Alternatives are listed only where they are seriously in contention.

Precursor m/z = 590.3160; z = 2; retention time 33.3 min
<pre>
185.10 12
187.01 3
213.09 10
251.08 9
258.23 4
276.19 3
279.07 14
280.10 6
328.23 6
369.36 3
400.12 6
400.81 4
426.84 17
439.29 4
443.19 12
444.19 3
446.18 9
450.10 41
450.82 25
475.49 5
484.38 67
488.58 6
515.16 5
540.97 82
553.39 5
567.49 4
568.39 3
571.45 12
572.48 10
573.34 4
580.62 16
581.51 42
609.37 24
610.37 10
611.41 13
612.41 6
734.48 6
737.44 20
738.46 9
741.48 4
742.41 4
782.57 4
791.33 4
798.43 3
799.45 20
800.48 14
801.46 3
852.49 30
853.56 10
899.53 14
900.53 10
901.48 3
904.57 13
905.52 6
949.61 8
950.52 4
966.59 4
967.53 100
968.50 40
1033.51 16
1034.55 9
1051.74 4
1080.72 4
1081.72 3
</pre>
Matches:
1) VLN[Deamidated]DKYGIEK, almost certain, 99%
Modifications: deamidation on N3
Calculated monoisotopic mass: 1178.6183 Da
Bond coverage: 9 of 9
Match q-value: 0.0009
From protein: Glyceraldehyde-3-phosphate dehydrogenase (gapA, Q181T9)
Location: 162-171
Observed mass: 1178.617 Da
Residues whose order the peaks leave open: none
Peak labels:
  967.53 y8
  540.97 y9²⁺
  484.38 y8²⁺
  581.51 p-H2O²⁺
  968.50 y8 13C
  852.49 y7
  609.37 y5
  737.44 y6
  426.84 y7²⁺
  1033.51 b9
  904.57 b8
  571.45 b5
  185.10 a2
  443.19 b4
  610.37 y5 13C
  213.09 b2
  853.56 y7 13C
  738.46 y6 13C
  1034.55 b9 13C
  446.18 y4
  949.61 y8-H2O
  328.23 b3
  734.48 b6
  905.52 b8 13C
  553.39 b5-H2O
  791.33 b7
  1080.72 y9
  258.23 y2-H2O
  1081.72 y9 13C
  369.36 y6²⁺
  276.19 y2
  444.19 b4 13C

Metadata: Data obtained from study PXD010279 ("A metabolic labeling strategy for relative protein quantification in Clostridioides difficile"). The origin of the sample is Clostridioides difficile 630. The peptides come from proteins digested with trypsin. Fragment spectra were generated by CID and measured on LTQ Orbitrap Velos. Fragment masses are of low resolution, good to about 0.5 m/z.